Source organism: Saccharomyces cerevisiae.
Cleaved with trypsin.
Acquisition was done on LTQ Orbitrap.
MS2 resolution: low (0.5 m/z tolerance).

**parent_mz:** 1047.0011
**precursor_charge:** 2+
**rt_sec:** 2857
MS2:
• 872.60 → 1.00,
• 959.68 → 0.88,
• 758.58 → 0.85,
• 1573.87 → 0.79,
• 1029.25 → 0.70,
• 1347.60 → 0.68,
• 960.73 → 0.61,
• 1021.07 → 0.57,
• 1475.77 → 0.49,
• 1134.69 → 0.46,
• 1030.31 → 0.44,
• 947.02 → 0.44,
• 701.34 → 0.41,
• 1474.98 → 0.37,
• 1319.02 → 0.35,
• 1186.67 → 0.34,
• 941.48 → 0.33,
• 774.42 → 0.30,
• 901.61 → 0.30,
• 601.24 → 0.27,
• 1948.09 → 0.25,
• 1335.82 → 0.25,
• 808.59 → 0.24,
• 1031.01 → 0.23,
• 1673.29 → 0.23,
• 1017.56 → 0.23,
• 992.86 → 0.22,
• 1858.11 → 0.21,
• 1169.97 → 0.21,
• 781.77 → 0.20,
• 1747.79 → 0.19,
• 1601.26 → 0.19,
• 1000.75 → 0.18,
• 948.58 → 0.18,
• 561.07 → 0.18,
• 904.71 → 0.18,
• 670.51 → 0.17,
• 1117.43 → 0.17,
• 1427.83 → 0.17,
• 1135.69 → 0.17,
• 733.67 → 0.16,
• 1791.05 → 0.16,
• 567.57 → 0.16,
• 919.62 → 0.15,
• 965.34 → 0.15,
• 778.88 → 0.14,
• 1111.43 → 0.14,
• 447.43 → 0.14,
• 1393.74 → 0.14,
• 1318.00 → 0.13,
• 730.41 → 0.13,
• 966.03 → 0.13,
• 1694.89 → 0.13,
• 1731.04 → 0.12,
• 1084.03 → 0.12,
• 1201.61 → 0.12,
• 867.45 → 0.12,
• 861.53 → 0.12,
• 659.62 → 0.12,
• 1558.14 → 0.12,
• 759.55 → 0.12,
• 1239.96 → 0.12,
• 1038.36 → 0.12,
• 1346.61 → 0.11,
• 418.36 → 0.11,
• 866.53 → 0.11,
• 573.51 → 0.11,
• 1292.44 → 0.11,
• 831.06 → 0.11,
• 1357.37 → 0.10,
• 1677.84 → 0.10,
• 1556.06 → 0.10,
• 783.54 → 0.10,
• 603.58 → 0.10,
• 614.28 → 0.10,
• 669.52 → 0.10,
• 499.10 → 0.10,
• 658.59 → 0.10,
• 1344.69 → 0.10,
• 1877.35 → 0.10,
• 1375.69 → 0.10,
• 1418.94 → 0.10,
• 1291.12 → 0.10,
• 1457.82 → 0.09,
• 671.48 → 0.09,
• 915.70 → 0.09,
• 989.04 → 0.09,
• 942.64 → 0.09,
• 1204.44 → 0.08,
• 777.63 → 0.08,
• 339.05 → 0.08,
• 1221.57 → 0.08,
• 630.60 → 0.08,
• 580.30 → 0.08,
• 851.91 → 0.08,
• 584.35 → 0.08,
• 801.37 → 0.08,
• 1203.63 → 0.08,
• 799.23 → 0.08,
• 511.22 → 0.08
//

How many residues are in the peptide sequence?
19 amino acid residues.

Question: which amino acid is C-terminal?
K = lysine.

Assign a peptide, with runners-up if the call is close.
SIGYVVQC(cam)QVSNGPEEQAK [very strong]

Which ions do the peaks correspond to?
701.34 -> y6+ | 730.41 -> b7-NH3+ | 758.58 -> y7+ | 759.55 -> y7+ isotope | 872.60 -> y8+ | 947.02 -> y17++ | 959.68 -> y9+ | 960.73 -> y9+ isotope | 1017.56 -> b9-H2O+ | 1038.36 -> p-H2O++ | 1134.69 -> b10+ | 1135.69 -> b10+ isotope | 1186.67 -> y11+ | 1203.63 -> b11-H2O+ | 1221.57 -> b11+ | 1335.82 -> b12+ | 1346.61 -> y12+ | 1457.82 -> y13-NH3+ | 1474.98 -> y13+ | 1573.87 -> y14+ | 1747.79 -> b16+ | 1858.11 -> b17-H2O+

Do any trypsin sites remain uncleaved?
No, none.

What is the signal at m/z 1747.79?
m/z 1747.79 corresponds to b16+, i.e. the first 16 residues (SIGYVVQCQVSNGPEE), charge 1+.

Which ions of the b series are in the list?
b10, b11, b12 and b16.

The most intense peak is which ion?
Ion: y8+. m/z: 872.60. Corresponds to the last 8 residues (NGPEEQAK), charge 1+.